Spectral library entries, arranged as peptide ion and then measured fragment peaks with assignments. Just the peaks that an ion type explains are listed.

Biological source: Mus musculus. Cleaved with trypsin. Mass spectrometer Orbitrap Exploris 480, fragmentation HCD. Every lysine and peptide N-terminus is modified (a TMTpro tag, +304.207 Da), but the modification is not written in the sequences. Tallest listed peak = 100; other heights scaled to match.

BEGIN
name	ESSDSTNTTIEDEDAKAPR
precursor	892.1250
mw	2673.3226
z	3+
|No.|ProductMz|RA|ion|
|---|---|---|---|
|1|175.120|33|y1|
|2|272.174|48|y2|
|3|305.216|24|cleaved tag|
|4|343.211|36|y3|
|5|406.264|15|a1|
|6|423.781|48|y5²⁺|
|7|434.260|55|b1|
|8|545.816|46|y7²⁺|
|9|608.326|14|b3|
|10|723.353|100|b4|
|11|724.393|15|y10²⁺|
|12|792.376|17|b5-H2O|
|13|810.384|27|b5|
|14|846.554|67|y5|
|15|882.464|17|y13²⁺|
|16|911.434|32|b6|
|17|961.584|11|y6|
|18|1025.479|32|b7|
|19|1090.627|39|y7|
|20|1205.653|33|y8|
|21|1209.563|15|b9-H2O|
|22|1227.575|13|b9|
|23|1334.696|51|y9|
|24|1447.785|26|y10|
|25|1448.786|28|y10 iso1|
|26|1548.828|16|y11|
|27|1584.738|14|b12|
|28|1649.880|14|y12|
|29|1828.797|11|b14|
|30|1952.002|12|y15|
END
Estimated confidence: secure, 99%

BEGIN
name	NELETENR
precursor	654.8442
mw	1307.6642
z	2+
|No.|ProductMz|RA|ion|
|---|---|---|---|
|1|158.093|20|y1-NH3|
|2|175.120|100|y1|
|3|272.137|40|y2-NH3|
|4|289.164|94|y2|
|5|305.216|10|cleaved tag|
|6|418.208|9|y3|
|7|419.260|12|b1|
|8|502.228|7|y4-NH3|
|9|519.255|55|y4|
|10|548.304|46|b2|
|11|633.393|10|a3|
|12|646.330|14|precursor-NH3²⁺|
|13|648.299|10|y5|
|14|661.388|33|b3|
|15|761.383|40|y6|
|16|762.435|13|a4|
|17|790.432|42|b4|
|18|890.429|8|y7|
|19|891.481|15|b5|
|20|1020.525|16|b6|
END
Estimated confidence: secure, 99%

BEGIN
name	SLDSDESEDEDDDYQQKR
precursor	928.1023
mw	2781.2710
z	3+
|No.|ProductMz|RA|ion|
|---|---|---|---|
|1|136.077|17|imm Y|
|2|175.120|63|y1|
|3|305.216|28|cleaved tag|
|4|392.249|44|b1|
|5|505.333|26|b2|
|6|513.808|100|y5²⁺|
|7|571.322|34|y6²⁺|
|8|571.824|40|y6²⁺ iso1|
|9|590.398|12|y2-NH3|
|10|607.426|12|y2|
|11|620.362|87|b3|
|12|628.835|40|y7²⁺|
|13|686.350|15|y8²⁺|
|14|707.395|11|b4|
|15|735.485|11|y3|
|16|750.872|22|y9²⁺|
|17|751.372|24|y9²⁺ iso1|
|18|808.386|13|y10²⁺|
|19|822.423|67|b5|
|20|922.435|17|precursor-NH3³⁺|
|21|951.465|29|b6|
|22|980.944|19|y13²⁺|
|23|1026.609|45|y5|
|24|1038.498|13|b7|
|25|1081.975|15|y15²⁺|
|26|1082.476|33|y15²⁺ iso1|
|27|1141.639|29|y6|
|28|1167.542|13|b8|
|29|1256.665|18|y7|
|30|1282.567|28|b9|
|31|1371.694|11|y8|
|32|1500.738|15|y9|
|33|1501.738|19|y9 iso1|
|34|1526.643|11|b11|
|35|1756.690|12|b13|
|36|1757.706|14|b13 iso1|
END
Estimated confidence: secure, 99%

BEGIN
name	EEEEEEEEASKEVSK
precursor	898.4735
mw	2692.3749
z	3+
|No.|ProductMz|RA|ion|
|---|---|---|---|
|1|259.094|20|EE internal|
|2|305.216|47|cleaved tag|
|3|434.261|73|b1|
|4|451.323|63|y1|
|5|538.357|100|y2|
|6|563.303|48|b2|
|7|599.891|15|y5²⁺|
|8|637.425|65|y3|
|9|643.410|23|y6²⁺|
|10|678.927|41|y7²⁺|
|11|692.348|54|b3|
|12|743.447|22|y8²⁺|
|13|766.469|76|y4|
|14|821.393|68|b4|
|15|872.490|16|y10²⁺|
|16|892.471|47|precursor-H2O³⁺|
|17|950.434|62|b5|
|18|964.473|31|b11²⁺|
|19|1028.998|66|b12²⁺|
|20|1078.530|29|b13²⁺|
|21|1079.034|44|b13²⁺ iso1|
|22|1079.477|46|b6|
|23|1208.520|51|b7|
|24|1285.805|31|y6|
|25|1309.571|15|a8|
|26|1337.564|57|b8|
|27|1356.850|16|y7|
|28|1408.605|35|b9|
|29|1495.637|30|b10|
END
Estimated confidence: secure, 99%

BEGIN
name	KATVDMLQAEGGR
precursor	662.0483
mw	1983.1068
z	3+
|No.|ProductMz|RA|ion|
|---|---|---|---|
|1|158.093|12|y1-NH3|
|2|175.120|25|y1|
|3|215.115|5|y2-NH3|
|4|272.137|13|y3-NH3|
|5|289.164|42|y3|
|6|305.215|10|cleaved tag|
|7|369.265|9|b1²⁺|
|8|404.783|15|b2²⁺|
|9|418.207|6|y4|
|10|455.307|17|b3²⁺|
|11|489.244|18|y5|
|12|504.841|5|b4²⁺|
|13|562.356|53|b5²⁺|
|14|600.277|6|y6-NH3|
|15|617.304|15|y6|
|16|627.876|38|b6²⁺|
|17|684.418|19|b7²⁺|
|18|730.388|15|y7|
|19|748.448|11|b8²⁺|
|20|861.430|100|y8|
|21|959.433|6|y9-NH3|
|22|976.457|23|y9|
|23|1075.527|14|y10|
|24|1176.576|19|y11|
|25|1247.612|42|y12|
END
Estimated confidence: secure, 99%

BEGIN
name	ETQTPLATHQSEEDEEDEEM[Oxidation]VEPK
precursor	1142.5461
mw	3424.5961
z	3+
|No.|ProductMz|RA|ion|
|---|---|---|---|
|1|266.127|4|HQ internal|
|2|305.216|8|cleaved tag|
|3|434.260|10|b1|
|4|451.323|24|y1|
|5|535.308|6|b2|
|6|548.376|100|y2|
|7|642.352|7|b9²⁺|
|8|645.357|3|b3-H2O|
|9|659.408|12|y3-H2O|
|10|663.367|21|b3|
|11|677.419|16|y3|
|12|706.384|9|b10²⁺|
|13|736.421|4|a4|
|14|746.405|4|b4-H2O|
|15|764.416|39|b4|
|16|776.489|9|y4|
|17|814.420|7|b12²⁺|
|18|859.527|8|y5-CH4SO|
|19|878.944|6|b13²⁺|
|20|936.456|8|b14²⁺|
|21|974.554|13|b6|
|22|1017.597|3|a7|
|23|1045.587|11|b7|
|24|1114.011|3|b17-H2O²⁺|
|25|1117.613|5|y7-CH4SO|
|26|1123.016|5|b17²⁺|
|27|1123.515|10|b17²⁺ iso1|
|28|1128.631|7|b8-H2O|
|29|1146.641|14|b8|
|30|1181.610|4|y7|
|31|1187.536|5|b18²⁺|
|32|1252.060|3|b19²⁺|
|33|1252.562|9|b19²⁺ iso1|
|34|1283.699|6|b9|
END
Estimated confidence: secure, 99%